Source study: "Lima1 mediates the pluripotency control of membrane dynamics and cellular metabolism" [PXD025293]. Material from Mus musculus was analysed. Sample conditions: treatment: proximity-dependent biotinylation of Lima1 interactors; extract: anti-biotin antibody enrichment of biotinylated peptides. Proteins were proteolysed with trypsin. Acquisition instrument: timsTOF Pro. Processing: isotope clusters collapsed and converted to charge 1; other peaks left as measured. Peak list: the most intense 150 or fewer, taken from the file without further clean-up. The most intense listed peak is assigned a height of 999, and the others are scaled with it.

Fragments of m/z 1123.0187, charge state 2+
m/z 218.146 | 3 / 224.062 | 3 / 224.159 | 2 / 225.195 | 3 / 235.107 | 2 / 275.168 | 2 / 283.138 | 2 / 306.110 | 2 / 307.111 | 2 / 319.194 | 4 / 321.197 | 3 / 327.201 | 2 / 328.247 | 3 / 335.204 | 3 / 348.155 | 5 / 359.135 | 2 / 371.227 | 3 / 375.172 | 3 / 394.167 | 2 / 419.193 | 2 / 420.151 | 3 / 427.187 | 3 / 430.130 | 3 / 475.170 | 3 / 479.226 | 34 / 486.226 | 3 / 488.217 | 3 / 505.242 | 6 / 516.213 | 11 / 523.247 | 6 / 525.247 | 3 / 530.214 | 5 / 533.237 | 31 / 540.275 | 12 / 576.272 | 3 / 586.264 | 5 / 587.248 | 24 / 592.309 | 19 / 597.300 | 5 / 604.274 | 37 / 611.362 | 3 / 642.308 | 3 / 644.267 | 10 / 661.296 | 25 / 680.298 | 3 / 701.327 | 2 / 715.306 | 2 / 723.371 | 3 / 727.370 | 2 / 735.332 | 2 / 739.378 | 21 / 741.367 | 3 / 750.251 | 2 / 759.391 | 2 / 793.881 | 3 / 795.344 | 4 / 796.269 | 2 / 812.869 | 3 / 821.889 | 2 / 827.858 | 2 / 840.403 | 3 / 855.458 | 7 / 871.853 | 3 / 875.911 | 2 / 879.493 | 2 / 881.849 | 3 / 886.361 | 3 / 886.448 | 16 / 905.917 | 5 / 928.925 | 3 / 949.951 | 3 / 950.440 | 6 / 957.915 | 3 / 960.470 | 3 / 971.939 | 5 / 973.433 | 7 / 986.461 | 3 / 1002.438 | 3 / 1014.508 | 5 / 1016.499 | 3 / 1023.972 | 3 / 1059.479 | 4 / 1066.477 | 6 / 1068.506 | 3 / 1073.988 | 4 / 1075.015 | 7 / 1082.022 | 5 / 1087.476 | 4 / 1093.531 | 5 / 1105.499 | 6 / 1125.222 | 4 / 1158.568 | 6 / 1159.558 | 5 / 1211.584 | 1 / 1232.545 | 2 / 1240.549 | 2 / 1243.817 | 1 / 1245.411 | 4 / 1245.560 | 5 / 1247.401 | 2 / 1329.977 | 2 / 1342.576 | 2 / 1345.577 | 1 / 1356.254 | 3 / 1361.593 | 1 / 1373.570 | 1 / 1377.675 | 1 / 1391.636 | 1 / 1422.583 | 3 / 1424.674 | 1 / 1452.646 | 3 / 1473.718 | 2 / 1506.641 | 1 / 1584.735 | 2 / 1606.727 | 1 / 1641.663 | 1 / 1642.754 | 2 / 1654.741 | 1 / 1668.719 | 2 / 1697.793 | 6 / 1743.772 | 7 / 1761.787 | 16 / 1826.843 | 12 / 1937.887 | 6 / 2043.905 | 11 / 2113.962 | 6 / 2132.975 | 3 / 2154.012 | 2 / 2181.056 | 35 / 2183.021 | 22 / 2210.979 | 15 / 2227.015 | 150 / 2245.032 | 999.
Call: LSM(+15.99)ANAGPNTNGSQFFIC(+57.02)TAK, highly likely, 90%
Molecular formula: C95H149N27O32S2 | Mass error: -3.3 ppm | Share of listed intensity explained: 71% | Bonds covered: 15 of 20 | Observed mass: 2244.023 Da | Termini: one end was not made by the enzyme | Stretches of unproven order: S2-M3, P8-T10, G12-S13, A20-K21
Fragment matches:
ion	m/z
precursor	2245.032
b6	604.274
y4	479.226
b5	533.237
b7	661.296
b6-NH3	587.248
y6	739.378
y5	592.309
y7	886.448
b6-CH4SO	540.275
y17	1826.843
b5-NH3	516.213
b7-NH3	644.267
b10	973.433
y10	1158.568
a5	505.242
y20^2	1066.477
b6-H2O	586.264
b3	348.155
y8	1014.508
b7-CH4SO	597.300
a11	1059.479
y3	319.194
b11	1087.476
y2	218.146
y15-NH3^2	812.869
b4	419.193
y14	1584.735
b14-NH3	1342.576